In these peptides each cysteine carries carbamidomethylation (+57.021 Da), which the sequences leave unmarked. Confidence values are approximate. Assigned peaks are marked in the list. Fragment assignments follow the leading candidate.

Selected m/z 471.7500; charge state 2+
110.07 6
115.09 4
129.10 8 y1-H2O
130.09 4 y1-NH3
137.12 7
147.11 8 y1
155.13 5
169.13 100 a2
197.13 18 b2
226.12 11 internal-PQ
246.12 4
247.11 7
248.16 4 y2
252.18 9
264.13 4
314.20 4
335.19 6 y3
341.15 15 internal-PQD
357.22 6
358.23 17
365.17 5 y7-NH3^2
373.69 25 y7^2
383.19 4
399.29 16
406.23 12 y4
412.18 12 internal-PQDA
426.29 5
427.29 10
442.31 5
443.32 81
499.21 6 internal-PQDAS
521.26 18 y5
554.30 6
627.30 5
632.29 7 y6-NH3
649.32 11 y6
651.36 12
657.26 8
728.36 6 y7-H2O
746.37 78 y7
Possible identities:
* PVPQDASTK, 99%
Monoisotopic mass: 941.4818 Da; Precursor mass error: +3.9 ppm; Intensity explained: 61%; Backbone bonds with an ion: 7 of 8; Species: Homo sapiens

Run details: The sample comes from Homo sapiens. Experimental condition: strain: HEK293; material: cells; extract: total proteome; method: SILAC labelling; fraction: 11. Fragmentation mode: HCD.